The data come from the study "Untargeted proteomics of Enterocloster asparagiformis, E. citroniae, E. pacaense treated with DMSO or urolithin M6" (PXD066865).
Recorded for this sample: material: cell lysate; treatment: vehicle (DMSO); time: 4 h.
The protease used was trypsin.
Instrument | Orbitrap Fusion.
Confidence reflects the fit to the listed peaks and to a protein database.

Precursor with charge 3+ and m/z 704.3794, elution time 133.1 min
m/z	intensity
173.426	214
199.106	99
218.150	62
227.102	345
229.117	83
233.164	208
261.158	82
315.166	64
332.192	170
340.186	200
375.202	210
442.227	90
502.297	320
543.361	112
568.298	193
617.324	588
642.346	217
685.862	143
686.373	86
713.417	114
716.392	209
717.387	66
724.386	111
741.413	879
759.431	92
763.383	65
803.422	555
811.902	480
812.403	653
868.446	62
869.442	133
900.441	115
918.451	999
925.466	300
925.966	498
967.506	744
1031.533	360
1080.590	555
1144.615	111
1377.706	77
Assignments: {"b3-H2O^2": 199.106, "y2": 218.150, "internal PE": 227.102, "internal ID": 229.117, "y3-NH3": 315.166, "y3": 332.192, "internal PEI": 340.186, "internal DQVV": 442.227, "y5": 502.297, "internal PEIID": 568.298, "y6": 617.324, "b5": 642.346, "y13^2": 685.862, "a6": 713.417, "y7": 716.392, "b6-NH3": 724.386, "b6": 741.413, "y8": 803.422, "y9-H2O": 900.441, "y9": 918.451, "b8": 967.506, "y10": 1031.533, "b9": 1080.590, "y11": 1144.615}
ID: K[Carboxymethyl]IDQVVPEIIDSVDGLNAK
Reliability: moderate, 65%
Other possibilities: something else, very low, 35%
Neutral mass: 2110.116 Da